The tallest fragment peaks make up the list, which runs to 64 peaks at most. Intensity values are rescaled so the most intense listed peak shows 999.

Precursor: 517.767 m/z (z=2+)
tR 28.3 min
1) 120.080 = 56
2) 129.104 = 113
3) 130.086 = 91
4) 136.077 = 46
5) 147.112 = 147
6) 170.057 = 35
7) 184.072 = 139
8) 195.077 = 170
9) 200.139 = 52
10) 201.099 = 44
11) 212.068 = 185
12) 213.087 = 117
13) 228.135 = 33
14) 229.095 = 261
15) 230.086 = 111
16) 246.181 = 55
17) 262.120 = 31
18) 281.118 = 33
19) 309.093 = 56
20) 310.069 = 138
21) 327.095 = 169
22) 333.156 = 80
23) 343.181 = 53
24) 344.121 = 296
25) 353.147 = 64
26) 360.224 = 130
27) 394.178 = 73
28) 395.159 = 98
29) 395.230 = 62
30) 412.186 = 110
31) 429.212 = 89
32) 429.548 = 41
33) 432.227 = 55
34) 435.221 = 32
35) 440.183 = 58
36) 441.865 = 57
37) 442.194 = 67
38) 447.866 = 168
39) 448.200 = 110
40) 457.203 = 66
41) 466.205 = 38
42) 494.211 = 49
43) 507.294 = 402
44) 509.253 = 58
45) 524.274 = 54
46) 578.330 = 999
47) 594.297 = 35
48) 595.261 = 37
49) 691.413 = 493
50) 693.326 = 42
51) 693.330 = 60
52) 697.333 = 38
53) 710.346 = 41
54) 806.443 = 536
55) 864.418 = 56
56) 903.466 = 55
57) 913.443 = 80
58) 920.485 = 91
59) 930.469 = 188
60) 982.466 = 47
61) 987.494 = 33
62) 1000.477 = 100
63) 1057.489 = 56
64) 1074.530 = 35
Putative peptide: NNDIAFNVK - secure
Modified residues: none; Calculated mass: 1033.5193 Da; Backbone bonds with an ion: 8 of 8; Protein: Vitellogenin-1 (A0A1Z5LIL2); Neutral mass: 1033.519 Da; Stretches of unproven order: none
Peak identities: 120.080 [imm. F]; 129.104 [y1-H2O+]; 130.086 [y1-NH3+]; 147.112 [y1+]; 201.099 [a2+]; 212.068 [b2-NH3+]; 229.095 [b2+]; 246.181 [y2+]; 262.120 [FN internal]; 327.095 [b3-NH3+]; 333.156 [AFN internal]; 344.121 [b3+]; 360.224 [y3+]; 429.212 [a4+]; 432.227 [AFNV internal]; 440.183 [b4-NH3+]; 457.203 [b4+]; 507.294 [y4+]; 509.253 [p-NH3++]; 578.330 [y5+]; 691.413 [y6+]; 806.443 [y7+]; 903.466 [y8-NH3+]; 920.485 [y8+]

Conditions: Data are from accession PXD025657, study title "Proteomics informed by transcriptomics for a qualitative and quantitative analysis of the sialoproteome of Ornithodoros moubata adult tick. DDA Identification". The sample was sourced from Ornithodoros moubata. Conditions of this sample: material: saliva; time: adult. The sample was digested using trypsin. MS used: TripleTOF 6600.